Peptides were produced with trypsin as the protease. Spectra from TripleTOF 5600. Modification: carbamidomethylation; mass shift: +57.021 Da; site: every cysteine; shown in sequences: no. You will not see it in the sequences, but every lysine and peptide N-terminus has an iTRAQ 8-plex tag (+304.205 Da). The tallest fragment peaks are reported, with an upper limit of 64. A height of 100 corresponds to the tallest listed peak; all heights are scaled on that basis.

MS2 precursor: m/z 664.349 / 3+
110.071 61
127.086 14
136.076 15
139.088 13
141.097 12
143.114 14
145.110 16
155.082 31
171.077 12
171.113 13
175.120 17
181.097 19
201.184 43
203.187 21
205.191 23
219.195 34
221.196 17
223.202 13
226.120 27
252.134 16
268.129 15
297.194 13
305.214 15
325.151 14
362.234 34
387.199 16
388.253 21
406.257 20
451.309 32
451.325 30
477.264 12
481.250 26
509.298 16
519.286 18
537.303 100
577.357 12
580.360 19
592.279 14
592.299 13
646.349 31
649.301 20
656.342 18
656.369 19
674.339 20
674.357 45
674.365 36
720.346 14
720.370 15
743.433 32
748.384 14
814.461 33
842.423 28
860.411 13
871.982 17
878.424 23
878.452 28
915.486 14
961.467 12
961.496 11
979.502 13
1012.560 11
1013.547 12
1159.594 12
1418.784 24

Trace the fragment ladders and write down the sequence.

The precursor ion at m/z 664.349 carries charge 3+, so its neutral mass is 1990.025 Da.

y series, C-terminal end first, starting from the mass of water plus a proton (19.018):
y1 451.325: +432.307 = K(+304.21)
y2 580.360: +129.035 = E
y3 743.433: +163.073 = Y
y4 814.461: +71.028 = A
y6 1012.560: +198.099 = tentatively P + T, order unknown
From the last y ion to the intact peptide (MH+): 978.47 = unidentified residues

b series (read from the N-terminus; start 1.007, a proton):
b1 406.257: +405.250 = T with the terminal +304.21
b2 537.303: +131.046 = M
b3 674.357: +137.054 = H
b5 878.452: +204.095 = tentatively F + G, order unknown
b6 979.502: +101.050 = T

These singly charged ions give only part of the sequence: TMH<gap 204.095>T<gap 198.099>AYEK.

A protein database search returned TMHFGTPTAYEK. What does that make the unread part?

The gap of 204.095 is FG, calculated 204.090.
The gap of 198.099 is PT, calculated 198.100.
Calculated mass 1990.044 Da; observed 1990.025 Da.

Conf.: 0.90
Fragment annotation: {"immonium H": 110.071, "immonium Y": 136.076, "intact tag": 305.214, "b1": 406.257, "y1": 451.325, "b6-H2O++": 481.250, "a2": 509.298, "b2-H2O": 519.286, "b2": 537.303, "y2": 580.360, "b3-H2O": 656.342, "b3": 674.357, "y3": 743.433, "y4": 814.461, "b5": 878.452, "b6-H2O": 961.496, "b6": 979.502, "y6": 1012.560, "b8-H2O": 1159.594}